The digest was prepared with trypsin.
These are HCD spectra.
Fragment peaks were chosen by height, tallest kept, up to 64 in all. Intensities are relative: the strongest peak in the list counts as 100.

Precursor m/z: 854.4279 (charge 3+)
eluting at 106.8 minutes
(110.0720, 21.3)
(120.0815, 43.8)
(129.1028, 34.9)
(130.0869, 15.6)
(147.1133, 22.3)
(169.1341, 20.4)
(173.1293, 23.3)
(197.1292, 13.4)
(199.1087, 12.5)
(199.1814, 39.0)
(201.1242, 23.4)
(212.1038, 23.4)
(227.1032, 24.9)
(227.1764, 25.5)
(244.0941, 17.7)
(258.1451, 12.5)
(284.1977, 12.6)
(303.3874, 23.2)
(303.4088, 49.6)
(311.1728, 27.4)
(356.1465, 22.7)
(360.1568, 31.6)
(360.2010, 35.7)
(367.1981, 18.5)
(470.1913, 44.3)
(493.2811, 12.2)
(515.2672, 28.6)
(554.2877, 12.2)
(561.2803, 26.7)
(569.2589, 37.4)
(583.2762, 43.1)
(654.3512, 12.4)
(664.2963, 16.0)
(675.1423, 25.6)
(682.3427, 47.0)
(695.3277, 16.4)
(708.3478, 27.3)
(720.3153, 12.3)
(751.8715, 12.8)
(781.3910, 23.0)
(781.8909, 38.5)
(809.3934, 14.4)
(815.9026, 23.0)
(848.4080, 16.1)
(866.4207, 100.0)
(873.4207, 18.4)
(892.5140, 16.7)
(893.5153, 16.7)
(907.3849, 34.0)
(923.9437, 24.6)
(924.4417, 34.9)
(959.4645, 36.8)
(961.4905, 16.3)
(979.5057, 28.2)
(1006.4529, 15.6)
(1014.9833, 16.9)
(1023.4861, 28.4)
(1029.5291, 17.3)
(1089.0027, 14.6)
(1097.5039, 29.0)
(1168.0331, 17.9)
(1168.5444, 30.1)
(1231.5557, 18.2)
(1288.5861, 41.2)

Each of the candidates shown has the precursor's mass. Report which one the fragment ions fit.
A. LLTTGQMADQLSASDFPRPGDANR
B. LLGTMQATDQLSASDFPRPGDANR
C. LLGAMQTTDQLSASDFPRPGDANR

B, LLGTMQATDQLSASDFPRPGDANR.

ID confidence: 0.90
Fragment annotation: Imm-F at 120.0815 | a2 at 199.1814 | b2 at 227.1764 | int GDA at 244.0941 | b3 at 284.1977 | int DFP at 360.1568 | y3 at 360.2010 | y9^2 at 515.2672 | y13^2 at 695.3277 | y14^2 at 751.8715 | y15^2 at 815.9026 | precursor-18^3 at 848.4080 | y16^2 at 873.4207 | y17^2 at 923.9437 | y17^2 M+1 at 924.4417 | y18^2 at 959.4645 | y19-17^2 at 1014.9833 | y19^2 at 1023.4861 | y9 at 1029.5291 | y20^2 at 1089.0027 | y22^2 at 1168.0331 | y22^2 M+1 at 1168.5444